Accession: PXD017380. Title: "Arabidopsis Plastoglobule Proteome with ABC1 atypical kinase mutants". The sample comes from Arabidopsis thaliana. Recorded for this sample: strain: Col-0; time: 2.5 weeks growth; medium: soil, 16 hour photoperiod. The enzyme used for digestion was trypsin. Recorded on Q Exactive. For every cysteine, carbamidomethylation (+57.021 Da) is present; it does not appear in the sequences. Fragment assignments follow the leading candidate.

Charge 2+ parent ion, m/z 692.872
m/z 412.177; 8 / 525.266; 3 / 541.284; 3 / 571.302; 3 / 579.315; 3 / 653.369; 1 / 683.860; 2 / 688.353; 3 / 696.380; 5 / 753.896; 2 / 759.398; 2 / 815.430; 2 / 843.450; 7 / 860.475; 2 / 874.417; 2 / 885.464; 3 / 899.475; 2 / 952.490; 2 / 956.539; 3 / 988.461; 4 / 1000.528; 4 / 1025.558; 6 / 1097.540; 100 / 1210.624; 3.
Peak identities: {"860.475": "y7", "525.266": "b5", "885.464": "b8 +FGR", "1097.540": "b10 +PD", "1210.624": "b11 +I", "696.380": "y6-NH3", "843.450": "y7-NH3", "956.539": "y8-NH3", "683.860": "prec-H2O^2"}
Proposed peptide: [-17.0265]-QTQALFGRPDIR (strong, 90%)
Modified residues: cyclisation to pyroglutamate on the N-terminus; Elemental formula: C61H97N19O18